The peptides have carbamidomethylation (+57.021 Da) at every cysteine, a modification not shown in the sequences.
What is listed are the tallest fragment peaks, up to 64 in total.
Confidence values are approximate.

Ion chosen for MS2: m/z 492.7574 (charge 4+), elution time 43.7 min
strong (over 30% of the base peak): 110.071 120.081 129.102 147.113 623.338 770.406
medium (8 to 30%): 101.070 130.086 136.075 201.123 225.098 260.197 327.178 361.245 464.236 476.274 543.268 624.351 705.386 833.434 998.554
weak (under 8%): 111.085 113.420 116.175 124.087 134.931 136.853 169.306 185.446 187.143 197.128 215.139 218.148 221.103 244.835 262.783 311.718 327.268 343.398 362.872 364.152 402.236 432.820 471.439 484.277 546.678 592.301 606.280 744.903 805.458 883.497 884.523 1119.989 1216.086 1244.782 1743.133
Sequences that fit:
1. [+42.0106]-RAGHQLQHDLFFDTLK [0.99]
Molecular formula: C89H134N26O25 | Explained intensity: 74% | Bond coverage: 12 of 15 | Protein: Glycine dehydrogenase (decarboxylating), mitochondrial (GLDC, P23378) | Protein positions: 424-439
Peak assignments: 147.11 = y1 +K, 260.20 = y2 +L, 361.25 = y3 +T, 476.27 = y4 +D, 623.34 = y5 +F, 770.41 = y6 +F, 883.50 = y7 +L, 327.18 = b3 +[+42.0106]-RAG, 464.24 = b4 +H, 592.30 = b5 +Q, 705.39 = b6 +L, 833.43 = b7 +Q, 543.27 = b9(2+) +HD, 129.10 = y1-H2O, 130.09 = y1-NH3, 187.14 = internal-TL-CO, 197.13 = internal-TL-H2O, 215.14 = internal-TL, 364.15 = internal-FDT, 101.07 = immonium Q, 110.07 = immonium H, 120.08 = immonium F

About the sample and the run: The sample under study is from Homo sapiens. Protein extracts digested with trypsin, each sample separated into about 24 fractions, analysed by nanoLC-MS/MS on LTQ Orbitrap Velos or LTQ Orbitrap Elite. Peptides were generated by digestion with trypsin. For these spectra the fragmentation method was HCD.